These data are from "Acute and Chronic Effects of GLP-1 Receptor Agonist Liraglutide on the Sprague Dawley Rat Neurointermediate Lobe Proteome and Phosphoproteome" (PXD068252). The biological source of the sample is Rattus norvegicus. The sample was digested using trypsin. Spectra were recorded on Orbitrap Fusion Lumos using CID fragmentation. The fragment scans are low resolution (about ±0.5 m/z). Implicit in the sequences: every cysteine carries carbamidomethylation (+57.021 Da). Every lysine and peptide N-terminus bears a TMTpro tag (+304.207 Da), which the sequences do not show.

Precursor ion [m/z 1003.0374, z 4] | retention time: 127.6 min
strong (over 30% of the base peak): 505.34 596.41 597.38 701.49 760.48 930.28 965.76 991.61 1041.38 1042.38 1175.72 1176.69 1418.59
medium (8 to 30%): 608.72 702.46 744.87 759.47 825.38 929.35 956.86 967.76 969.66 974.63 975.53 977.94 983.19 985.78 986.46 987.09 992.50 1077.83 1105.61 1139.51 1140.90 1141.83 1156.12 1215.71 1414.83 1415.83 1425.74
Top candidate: TVPVSSNDAPSGALQEAAPLTSADPLPVFLYPPVQR
Assignment confidence: 90%
Could also be: none in contention
Modified residues: only the fixed ones
Formula: C175[13C]7H287N43[15N]2O56
Calculated mass: 4008.1169 Da
Bonds covered: 10 of 35
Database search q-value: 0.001
From protein: Pogo transposable element derived with ZNF domain (Pogz, A0ABK0LDR4)
Position in protein: 782-817
Organism: Rattus norvegicus
Precursor neutral mass: 4008.120 Da
Stretches of unproven order: T1-V2, P3-V4, S5-A9, P10-A17, A18-L20, S22-D24, P25-L26, P27-L30, P32-R36
Annotated peaks: b2 505.34; y5 596.41; y5 iso1 597.38; b4 701.49; b4 iso1 702.46; y6 759.47; a5 760.48; b18-H2O^2 991.61; y19^2 1041.38; b20^2 1105.61; b21^2 1156.12; b9 1175.72; b9 iso1 1176.69; y10 1215.71; y12 1425.74